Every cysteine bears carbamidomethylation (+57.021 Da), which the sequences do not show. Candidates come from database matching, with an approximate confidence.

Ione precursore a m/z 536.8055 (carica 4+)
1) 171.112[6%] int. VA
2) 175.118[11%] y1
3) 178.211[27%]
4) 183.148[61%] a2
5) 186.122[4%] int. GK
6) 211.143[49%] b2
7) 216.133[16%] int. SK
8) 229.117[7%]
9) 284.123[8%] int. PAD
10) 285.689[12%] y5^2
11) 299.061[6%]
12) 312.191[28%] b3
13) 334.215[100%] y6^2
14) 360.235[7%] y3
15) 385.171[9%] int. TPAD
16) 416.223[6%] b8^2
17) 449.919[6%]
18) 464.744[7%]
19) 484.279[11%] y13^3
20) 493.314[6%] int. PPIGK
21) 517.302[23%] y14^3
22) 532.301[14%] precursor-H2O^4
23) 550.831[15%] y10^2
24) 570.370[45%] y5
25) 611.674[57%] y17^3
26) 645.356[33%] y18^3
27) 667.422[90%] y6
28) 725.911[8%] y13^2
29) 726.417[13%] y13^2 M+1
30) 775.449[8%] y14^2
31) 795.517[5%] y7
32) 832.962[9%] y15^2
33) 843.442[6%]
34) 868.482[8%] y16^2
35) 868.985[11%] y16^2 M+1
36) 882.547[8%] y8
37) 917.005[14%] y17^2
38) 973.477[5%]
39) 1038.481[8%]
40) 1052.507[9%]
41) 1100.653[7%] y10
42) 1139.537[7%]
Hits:
1. PLTPADVHNVAFSKPPIGKR: almost certain
Elemental formula: C98H158N28O26
Mass error: +1.3 ppm
Intensity explained: 89%
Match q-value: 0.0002
Residues whose order the peaks leave open: P1-L2, N9-V10, A11-F12, P16-I17, G18-K19

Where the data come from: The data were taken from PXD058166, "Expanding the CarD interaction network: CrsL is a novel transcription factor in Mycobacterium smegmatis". The sample comes from Mycolicibacterium smegmatis. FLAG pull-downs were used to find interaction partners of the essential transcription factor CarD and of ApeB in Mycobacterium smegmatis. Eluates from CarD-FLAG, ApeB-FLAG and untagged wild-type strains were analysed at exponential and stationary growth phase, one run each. Sample details: material: cells; genotype: CarD-FLAG; treatment: anhydrotetracycline induction; dose: 1 ng/mL anhydrotetracycline; time: stationary phase (24 h); medium: Middlebrook 7H9 with 0.2% glycerol and 0.05% Tween 80; extract: anti-FLAG immunoprecipitation eluate. The protease here was trypsin. Measured on Orbitrap Fusion Lumos (HCD).